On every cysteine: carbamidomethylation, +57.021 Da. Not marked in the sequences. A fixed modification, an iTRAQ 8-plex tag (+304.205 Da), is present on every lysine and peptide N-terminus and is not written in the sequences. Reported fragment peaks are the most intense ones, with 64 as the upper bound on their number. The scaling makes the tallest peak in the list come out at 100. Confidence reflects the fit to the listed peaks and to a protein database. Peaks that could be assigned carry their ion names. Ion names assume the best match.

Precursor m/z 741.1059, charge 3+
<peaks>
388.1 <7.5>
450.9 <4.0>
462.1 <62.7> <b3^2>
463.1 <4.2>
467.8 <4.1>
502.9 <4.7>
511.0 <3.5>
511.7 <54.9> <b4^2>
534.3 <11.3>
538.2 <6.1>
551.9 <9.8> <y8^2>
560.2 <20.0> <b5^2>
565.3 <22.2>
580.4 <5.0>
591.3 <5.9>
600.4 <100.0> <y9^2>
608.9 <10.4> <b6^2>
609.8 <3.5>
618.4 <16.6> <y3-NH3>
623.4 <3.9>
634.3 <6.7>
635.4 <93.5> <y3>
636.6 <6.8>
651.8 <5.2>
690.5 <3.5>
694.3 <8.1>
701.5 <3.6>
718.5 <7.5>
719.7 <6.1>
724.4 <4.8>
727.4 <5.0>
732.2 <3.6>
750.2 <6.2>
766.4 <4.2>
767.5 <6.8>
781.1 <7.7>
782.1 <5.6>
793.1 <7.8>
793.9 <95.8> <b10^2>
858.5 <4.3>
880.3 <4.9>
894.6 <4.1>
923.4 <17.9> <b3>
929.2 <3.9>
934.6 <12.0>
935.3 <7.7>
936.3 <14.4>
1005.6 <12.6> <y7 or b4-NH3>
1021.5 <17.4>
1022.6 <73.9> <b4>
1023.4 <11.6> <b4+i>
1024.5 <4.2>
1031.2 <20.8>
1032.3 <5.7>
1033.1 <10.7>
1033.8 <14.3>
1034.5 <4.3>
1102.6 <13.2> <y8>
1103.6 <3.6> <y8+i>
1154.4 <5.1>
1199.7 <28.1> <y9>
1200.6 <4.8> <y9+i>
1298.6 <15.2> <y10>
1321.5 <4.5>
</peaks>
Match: KADVPPPSADPSK
Certainty: secure, 99%
Not ruled out: -
Elemental formula: C78[13C]21H165N24[15N]3O29
Calculated mass: 2220.2882 Da
Intensity explained: 67%
Bond coverage: 5 of 12
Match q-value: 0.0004
Protein match: Suppressor protein STM1 (STM1, P39015)
Taxon: Saccharomyces cerevisiae
Neutral mass: 2220.296 Da

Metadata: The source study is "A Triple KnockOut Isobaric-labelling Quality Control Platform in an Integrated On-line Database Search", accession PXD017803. The sample was sourced from Saccharomyces cerevisiae. Proteolytic enzyme: trypsin. Spectra were acquired by CID fragmentation. MS2 resolution: low (0.5 m/z tolerance).